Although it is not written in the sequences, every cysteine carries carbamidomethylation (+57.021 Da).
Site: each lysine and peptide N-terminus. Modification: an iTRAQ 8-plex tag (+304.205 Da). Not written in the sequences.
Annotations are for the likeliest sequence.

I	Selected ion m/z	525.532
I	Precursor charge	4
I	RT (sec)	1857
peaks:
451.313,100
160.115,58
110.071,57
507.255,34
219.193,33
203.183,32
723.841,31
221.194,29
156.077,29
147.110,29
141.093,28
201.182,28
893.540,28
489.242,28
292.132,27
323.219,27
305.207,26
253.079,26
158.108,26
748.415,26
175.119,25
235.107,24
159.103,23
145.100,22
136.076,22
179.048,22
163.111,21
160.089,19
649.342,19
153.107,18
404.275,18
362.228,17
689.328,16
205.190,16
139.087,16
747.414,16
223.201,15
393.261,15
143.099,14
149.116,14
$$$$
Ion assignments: nothing assigned
Suggested sequence: no peptide assigned
Neutral mass: 2098.099 Da

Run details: The sample was taken from Penaeus vannamei. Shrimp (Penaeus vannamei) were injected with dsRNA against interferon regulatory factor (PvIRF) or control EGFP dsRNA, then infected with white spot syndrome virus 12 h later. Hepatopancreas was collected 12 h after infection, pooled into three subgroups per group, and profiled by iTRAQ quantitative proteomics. Sample conditions: material: hepatopancreas; treatment: white spot syndrome virus infection; time: 12 h post infection. The sample was digested using trypsin. Data were collected on Q Exactive HF.